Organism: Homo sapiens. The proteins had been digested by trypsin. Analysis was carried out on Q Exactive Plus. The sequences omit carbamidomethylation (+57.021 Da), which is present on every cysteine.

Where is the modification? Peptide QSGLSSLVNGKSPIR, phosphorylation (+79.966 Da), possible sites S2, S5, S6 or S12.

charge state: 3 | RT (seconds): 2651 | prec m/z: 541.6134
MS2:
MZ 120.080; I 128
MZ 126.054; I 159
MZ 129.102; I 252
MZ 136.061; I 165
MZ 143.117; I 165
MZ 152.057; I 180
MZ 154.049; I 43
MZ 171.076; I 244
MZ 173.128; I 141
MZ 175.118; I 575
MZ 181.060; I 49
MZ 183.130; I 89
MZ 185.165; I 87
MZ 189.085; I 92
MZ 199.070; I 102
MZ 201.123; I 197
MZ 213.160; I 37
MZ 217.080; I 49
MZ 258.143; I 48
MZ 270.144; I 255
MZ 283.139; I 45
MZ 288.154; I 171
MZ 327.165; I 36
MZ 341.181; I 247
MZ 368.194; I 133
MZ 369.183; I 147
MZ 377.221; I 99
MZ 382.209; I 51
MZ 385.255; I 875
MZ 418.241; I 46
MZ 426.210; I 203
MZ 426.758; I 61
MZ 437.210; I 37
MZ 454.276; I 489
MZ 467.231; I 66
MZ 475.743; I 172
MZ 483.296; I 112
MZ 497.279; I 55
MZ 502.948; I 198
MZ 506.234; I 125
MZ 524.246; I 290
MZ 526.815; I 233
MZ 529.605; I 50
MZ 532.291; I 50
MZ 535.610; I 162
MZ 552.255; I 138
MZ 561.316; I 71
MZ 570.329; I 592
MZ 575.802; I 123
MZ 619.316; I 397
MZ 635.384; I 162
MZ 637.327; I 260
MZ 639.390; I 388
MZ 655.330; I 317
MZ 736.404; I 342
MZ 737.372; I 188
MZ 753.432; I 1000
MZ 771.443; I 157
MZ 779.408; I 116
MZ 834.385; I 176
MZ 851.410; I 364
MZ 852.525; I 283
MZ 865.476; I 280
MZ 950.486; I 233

Compatible with y7(2+) at 426.210, y7 at 851.410 and y8 at 950.486: S12. Not compatible: S6. Putting the modification on S12 matches y7(2+) at 426.210, y7 at 851.410 and y8 at 950.486; putting it on S5 does not. Judged by y11(2+) at 619.316, y7 at 851.410 and y8 at 950.486, the fit is to S12 and not to S2. QSGLSSLVNGKS(+79.97)PIR, with S12 as the site.

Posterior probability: 0.99
Fragment ions: 173.128 (internal LS-CO) | 175.118 (y1) | 185.165 (internal LV-CO) | 199.070 (b2-NH3) | 201.123 (internal LS) | 213.160 (internal LV) | 258.143 (internal SGL) | 270.144 (internal LSS-H2O) | 288.154 (internal LSS) | 368.194 (b4-H2O) | 369.183 (y6(2+)) | 377.221 (y7-H3PO4(2+)) | 385.255 (y3) | 426.210 (y7(2+)) | 426.758 (y8-H3PO4(2+)) | 454.276 (y4-H3PO4) | 467.231 (y8-NH3(2+)) | 475.743 (y8(2+)) | 483.296 (y9-H3PO4(2+)) | 506.234 (internal KS(+79.97)PI) | 526.815 (y10-H3PO4(2+)) | 532.291 (y9(2+)) | 535.610 (prec-H2O(3+)) | 552.255 (y4) | 570.329 (y11-H3PO4(2+)) | 575.802 (y10(2+)) | 619.316 (y11(2+)) | 639.390 (y6-H3PO4) | 655.330 (b7-H2O) | 737.372 (y6) | 753.432 (y7-H3PO4) | 834.385 (y7-NH3) | 851.410 (y7) | 950.486 (y8)